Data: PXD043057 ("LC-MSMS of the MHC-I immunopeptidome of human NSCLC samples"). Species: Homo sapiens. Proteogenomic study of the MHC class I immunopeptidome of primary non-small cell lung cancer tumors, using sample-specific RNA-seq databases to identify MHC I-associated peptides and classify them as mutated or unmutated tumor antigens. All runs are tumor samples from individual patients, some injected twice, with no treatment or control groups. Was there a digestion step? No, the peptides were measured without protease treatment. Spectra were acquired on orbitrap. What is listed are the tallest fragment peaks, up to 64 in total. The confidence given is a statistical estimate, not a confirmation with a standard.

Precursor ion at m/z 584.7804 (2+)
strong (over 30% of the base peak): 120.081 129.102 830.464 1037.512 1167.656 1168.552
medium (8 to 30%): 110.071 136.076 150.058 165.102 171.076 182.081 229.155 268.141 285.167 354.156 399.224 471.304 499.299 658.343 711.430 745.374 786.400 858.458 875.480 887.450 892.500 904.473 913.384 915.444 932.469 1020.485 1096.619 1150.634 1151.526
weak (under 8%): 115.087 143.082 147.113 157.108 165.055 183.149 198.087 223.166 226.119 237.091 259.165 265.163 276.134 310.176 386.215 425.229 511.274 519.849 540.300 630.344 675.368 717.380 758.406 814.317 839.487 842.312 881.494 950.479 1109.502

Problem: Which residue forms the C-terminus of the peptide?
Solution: Methionine [M].

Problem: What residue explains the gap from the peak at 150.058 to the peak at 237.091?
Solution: The gap equals 87.033 and corresponds to serine (S), which has a residue mass of 87.032.

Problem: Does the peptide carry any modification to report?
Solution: Nope.

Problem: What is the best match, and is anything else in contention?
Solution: RQRSFQESM
Estimated confidence: almost certain, 99%
Other possibilities: none

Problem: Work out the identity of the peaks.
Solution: 120.081 imm F, 150.058 y1, 237.091 y2, 268.141 b2-NH3, 285.167 b2, 511.274 b4-NH3, 658.343 b5-NH3, 675.368 b5, 786.400 b6-NH3, 904.473 a7, 915.444 b7-NH3, 932.469 b7, 1168.552 prec

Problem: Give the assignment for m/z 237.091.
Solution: You are looking at y2 at m/z 237.091, which corresponds to the last 2 residues (SM), charge 1+.

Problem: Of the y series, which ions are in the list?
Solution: y1 and y2.

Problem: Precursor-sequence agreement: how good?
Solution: m/z (calc) = 584.7800; error = +0.6 ppm.